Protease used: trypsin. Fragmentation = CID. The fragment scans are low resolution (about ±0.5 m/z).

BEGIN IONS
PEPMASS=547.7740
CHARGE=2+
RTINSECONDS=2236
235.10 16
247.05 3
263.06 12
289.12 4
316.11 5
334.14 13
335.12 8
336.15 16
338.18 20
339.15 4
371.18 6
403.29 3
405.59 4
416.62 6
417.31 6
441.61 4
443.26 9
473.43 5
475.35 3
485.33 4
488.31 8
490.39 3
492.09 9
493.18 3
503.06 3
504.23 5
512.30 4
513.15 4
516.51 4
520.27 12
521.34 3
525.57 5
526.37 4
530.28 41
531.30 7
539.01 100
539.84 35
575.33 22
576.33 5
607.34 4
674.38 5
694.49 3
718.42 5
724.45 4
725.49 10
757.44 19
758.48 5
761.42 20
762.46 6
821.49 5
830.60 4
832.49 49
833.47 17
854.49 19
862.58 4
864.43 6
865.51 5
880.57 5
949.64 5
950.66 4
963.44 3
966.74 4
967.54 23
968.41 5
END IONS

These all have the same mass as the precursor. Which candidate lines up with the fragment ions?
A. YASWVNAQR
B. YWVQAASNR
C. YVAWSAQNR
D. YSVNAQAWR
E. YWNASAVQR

Answer: C

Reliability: 99%
Peak assignments: 289.12 [y(2)] | 417.31 [y(3)] | 488.31 [y(4)] | 575.33 [y(5)] | 761.42 [y(6)] | 832.49 [y(7)] | 263.06 [b(2)] | 334.14 [b(3)] | 520.27 [b(4)] | 607.34 [b(5)] | 316.11 [b(3)-H2O] | 235.10 [a(2)] | 539.01 [precursor-H2O 2+] | 521.34 [b(4) M+1] | 576.33 [y(5) M+1] | 762.46 [y(6) M+1] | 833.47 [y(7) M+1]